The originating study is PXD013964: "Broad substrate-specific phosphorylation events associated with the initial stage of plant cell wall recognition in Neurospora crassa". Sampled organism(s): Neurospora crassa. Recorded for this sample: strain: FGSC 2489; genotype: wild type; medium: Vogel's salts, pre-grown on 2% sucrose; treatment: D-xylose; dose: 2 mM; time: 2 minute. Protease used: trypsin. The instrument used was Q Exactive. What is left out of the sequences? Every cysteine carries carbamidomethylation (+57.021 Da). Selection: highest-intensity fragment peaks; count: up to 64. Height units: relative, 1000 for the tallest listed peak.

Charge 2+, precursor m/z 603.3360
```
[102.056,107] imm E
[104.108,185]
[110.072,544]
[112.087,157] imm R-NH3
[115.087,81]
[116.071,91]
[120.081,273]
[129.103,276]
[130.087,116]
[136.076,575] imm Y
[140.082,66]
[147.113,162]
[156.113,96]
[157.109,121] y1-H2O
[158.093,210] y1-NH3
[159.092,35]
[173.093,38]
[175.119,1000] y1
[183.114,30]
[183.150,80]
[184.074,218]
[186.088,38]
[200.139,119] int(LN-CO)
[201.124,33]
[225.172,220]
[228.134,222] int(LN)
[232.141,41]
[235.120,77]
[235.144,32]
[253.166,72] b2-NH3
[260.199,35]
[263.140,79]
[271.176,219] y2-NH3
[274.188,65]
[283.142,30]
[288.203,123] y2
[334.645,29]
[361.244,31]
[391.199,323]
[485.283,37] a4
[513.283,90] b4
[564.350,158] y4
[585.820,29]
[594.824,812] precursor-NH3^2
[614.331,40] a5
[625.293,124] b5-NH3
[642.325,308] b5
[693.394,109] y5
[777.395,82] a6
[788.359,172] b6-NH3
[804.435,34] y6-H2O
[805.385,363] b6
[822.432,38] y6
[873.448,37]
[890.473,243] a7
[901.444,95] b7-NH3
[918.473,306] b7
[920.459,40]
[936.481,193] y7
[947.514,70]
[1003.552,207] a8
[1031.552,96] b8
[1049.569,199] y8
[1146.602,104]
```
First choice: RLNEEYILR 99%
Theoretical neutral mass: 1204.6564 Da
Cleavages seen: 8 of 8
Protein match: Acetyl-CoA carboxylase (NCU08535, Q7SBL5)
Species: Neurospora crassa
Neutral mass: 1204.657 Da
Order taken from the database: none